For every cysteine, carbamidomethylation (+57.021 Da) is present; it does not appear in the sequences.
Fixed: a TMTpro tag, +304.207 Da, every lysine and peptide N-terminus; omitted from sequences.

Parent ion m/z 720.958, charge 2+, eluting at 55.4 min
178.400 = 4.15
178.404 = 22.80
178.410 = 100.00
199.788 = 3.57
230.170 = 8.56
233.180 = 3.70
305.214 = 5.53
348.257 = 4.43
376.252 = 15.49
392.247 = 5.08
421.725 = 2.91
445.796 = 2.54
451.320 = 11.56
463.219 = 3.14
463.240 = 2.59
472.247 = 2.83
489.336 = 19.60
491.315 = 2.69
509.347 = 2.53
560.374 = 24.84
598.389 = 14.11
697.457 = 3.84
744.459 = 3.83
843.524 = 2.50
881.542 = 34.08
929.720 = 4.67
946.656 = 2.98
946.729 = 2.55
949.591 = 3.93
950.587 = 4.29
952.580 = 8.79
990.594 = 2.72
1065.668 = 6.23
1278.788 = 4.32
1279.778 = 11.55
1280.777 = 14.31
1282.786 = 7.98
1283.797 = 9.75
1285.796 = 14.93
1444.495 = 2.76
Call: ALAPSVFK, almost certain, 99%
PTMs: only the fixed ones
Theoretical neutral mass: 1439.8997 Da
Matched intensity: 39%
Source protein: Microtubule-associated protein 2 (MAP2, P11137)
Organism: Homo sapiens
Termini: one end was not made by the enzyme
Order taken from the database: P4-S5
Peak labels: 881.54 [y5]; 560.37 [b3]; 489.34 [b2]; 376.25 [b1]; 598.39 [y2]; 451.32 [y1]; 952.58 [y6]; 1065.67 [y7]; 305.21 [intact tag]; 348.26 [a1]; 697.46 [y3]; 744.46 [b5]; 990.59 [b7]; 843.52 [b6]

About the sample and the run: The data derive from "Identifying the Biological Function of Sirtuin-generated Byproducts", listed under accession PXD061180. The sample under study is from Homo sapiens. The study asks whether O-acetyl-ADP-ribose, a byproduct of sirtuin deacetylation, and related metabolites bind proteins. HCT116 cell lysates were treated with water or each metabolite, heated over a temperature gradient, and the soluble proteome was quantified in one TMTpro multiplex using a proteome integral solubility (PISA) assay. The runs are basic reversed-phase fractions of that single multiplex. Recorded for this sample: strain: HCT116; material: cell lysate; extract: soluble fraction after 48-58 °C heat gradient; multiplexed treatments: water control, O-acetyl-ADP-ribose, ADP-ribose, nicotinamide, NAD, AMP (1 mM each). The digesting enzyme was trypsin. Fragmentation by HCD; spectra measured on Orbitrap Fusion Lumos.